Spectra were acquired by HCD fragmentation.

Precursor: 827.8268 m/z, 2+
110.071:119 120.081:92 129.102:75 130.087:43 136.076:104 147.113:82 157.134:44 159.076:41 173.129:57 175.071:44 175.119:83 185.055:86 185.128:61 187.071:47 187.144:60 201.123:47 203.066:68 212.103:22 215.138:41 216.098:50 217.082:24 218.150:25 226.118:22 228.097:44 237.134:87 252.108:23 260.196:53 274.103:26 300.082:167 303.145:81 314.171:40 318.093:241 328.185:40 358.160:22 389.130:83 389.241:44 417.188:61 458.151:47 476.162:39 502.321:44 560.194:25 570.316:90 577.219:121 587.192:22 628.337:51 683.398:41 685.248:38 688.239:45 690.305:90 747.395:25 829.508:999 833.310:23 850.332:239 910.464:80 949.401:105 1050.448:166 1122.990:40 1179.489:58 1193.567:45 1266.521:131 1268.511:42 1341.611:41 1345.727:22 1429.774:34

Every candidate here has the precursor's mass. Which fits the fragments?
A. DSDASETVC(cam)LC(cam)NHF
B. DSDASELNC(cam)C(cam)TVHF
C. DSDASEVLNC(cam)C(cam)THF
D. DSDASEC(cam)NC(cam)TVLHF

A, namely DSDASETVC(cam)LC(cam)NHF. Number of matched b and y ions: 13 for A, 8 for B, 8 for C and 8 for D.

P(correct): 0.99
Fragment annotation: [(110.071, "imm. H"), (120.081, "imm. F"), (159.076, "internal-AS"), (173.129, "internal-TV-CO"), (175.071, "a2"), (185.055, "b2-H2O"), (187.071, "internal-DA"), (201.123, "internal-TV"), (203.066, "b2"), (217.082, "internal-SE"), (252.108, "internal-NH"), (274.103, "internal-SDA"), (300.082, "b3-H2O"), (303.145, "y2"), (318.093, "b3"), (389.130, "b4"), (417.188, "y3"), (458.151, "b5-H2O"), (476.162, "b5"), (560.194, "y4-NH3"), (577.219, "y4"), (587.192, "b6-H2O"), (688.239, "b7-H2O"), (690.305, "y5"), (833.310, "y6-NH3"), (850.332, "y6"), (949.401, "y7"), (1050.448, "y8"), (1179.489, "y9"), (1266.521, "y10")]